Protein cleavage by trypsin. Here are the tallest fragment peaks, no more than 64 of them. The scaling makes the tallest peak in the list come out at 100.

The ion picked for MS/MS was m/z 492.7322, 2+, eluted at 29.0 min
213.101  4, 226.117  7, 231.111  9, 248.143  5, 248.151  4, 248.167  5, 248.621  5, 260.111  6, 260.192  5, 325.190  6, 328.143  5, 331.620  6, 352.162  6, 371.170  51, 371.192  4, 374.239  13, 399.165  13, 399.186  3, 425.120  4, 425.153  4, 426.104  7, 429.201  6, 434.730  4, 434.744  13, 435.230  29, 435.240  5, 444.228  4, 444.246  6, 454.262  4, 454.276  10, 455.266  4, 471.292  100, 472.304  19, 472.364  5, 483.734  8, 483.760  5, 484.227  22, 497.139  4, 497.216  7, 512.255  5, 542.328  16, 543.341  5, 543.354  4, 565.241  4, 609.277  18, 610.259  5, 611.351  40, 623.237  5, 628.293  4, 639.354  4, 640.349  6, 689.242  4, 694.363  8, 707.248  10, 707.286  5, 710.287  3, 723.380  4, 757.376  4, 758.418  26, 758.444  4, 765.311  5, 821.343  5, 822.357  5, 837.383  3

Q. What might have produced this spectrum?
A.
1) QFS(ph)APNLK, probability 0.99

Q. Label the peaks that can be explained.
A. [(260.19, "y2 +LK"), (374.24, "y3 +N"), (471.29, "y4 +P"), (542.33, "y5 +A"), (454.26, "y4-NH3"), (611.35, "y6-H3PO4"), (758.42, "y7-H3PO4"), (425.12, "b3-H2O"), (426.10, "b3-NH3"), (497.14, "b4-NH3"), (707.25, "b6-H2O"), (248.14, "a2"), (483.73, "precursor-H2O^2"), (484.23, "precursor-NH3^2"), (325.19, "int(PNL)")]